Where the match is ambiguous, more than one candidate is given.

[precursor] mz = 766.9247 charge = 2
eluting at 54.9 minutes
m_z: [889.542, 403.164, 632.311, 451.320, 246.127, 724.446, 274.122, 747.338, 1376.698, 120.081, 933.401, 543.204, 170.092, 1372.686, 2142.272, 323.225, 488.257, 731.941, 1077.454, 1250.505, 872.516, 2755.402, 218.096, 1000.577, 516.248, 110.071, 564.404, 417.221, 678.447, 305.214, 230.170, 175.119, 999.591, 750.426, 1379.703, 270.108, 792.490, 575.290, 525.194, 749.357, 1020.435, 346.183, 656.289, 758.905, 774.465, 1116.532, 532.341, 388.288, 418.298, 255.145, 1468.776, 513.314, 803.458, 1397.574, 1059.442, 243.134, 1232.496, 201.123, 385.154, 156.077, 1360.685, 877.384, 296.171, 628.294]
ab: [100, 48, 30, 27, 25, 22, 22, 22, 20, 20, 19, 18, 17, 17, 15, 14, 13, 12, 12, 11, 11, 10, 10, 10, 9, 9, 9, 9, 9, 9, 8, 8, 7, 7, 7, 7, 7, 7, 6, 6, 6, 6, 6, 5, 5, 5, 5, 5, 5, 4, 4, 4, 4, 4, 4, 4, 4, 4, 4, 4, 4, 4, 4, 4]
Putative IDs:
- C[Carbamidomethyl]LELQPNNLK[TMTpro] 99%
Mods: carbamidomethylation on C1 and a TMTpro tag on K10; Chemical formula: C60[13C]7H114N16[15N]2O20S; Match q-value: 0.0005; Protein: PEX5-related protein (Pex5l, Q925N3); Location: 362-371; Neutral mass: 1531.835 Da; Residues the ladder does not order: C1-L2
Annotation: 246.127 is a2, 274.122 is b2, 305.214 is intact tag, 385.154 is b3-H2O, 403.164 is b3, 451.320 is y1, 488.257 is a4, 516.248 is b4, 564.404 is y2, 678.447 is y3, 792.490 is y4, 872.516 is y5-NH3, 889.542 is y5, 1000.577 is y6-NH3

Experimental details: Material from Rattus norvegicus was analysed. Sample conditions: material: hippocampus; time: young adult (8 weeks old at start); tmt mix: ethanol gavage and water gavage rats; fraction: 20. The proteins were cleaved with trypsin. Tandem mass spectra were obtained on Q Exactive HF.